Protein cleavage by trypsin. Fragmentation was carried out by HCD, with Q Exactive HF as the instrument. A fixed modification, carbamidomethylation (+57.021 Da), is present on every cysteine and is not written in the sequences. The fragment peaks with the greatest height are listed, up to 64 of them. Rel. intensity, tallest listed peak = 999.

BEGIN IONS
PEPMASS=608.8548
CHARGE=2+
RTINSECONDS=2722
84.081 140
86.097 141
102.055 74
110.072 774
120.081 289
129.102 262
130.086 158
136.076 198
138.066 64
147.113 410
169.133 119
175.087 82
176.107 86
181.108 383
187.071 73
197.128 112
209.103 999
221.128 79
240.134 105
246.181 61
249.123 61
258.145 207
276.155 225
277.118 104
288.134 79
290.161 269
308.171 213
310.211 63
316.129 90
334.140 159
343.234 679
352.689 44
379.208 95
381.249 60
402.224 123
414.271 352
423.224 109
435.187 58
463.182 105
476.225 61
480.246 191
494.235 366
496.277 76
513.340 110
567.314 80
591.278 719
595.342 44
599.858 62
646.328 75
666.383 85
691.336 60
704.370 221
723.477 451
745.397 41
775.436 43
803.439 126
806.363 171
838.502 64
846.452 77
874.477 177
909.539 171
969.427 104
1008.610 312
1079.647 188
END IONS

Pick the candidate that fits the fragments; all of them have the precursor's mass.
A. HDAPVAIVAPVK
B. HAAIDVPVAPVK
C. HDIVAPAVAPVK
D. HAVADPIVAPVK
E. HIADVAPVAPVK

Result: D, HAVADPIVAPVK. Number of matched b and y ions: 12 for A, 13 for B, 11 for C, 19 for D and 11 for E.

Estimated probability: 0.99
Matched peaks:
y1 147.113
y2 246.181
y3 343.234
y4 414.271
y5 513.340
y7 723.477
y8 838.502
y9 909.539
y10 1008.610
y11 1079.647
b2 209.103
b3 308.171
b4 379.208
b5 494.235
b7 704.370
b7++ 352.689
b8 803.439
b8++ 402.224
b9 874.477
y1-H2O 129.102
y1-NH3 130.086
b3-H2O 290.161
b5-H2O 476.225
a2 181.108
internal PV-CO 169.133
internal AD 187.071
internal PV 197.128
internal PIV 310.211
internal PIVA 381.249
imm. K-NH3 84.081
imm. L/I 86.097
imm. H 110.072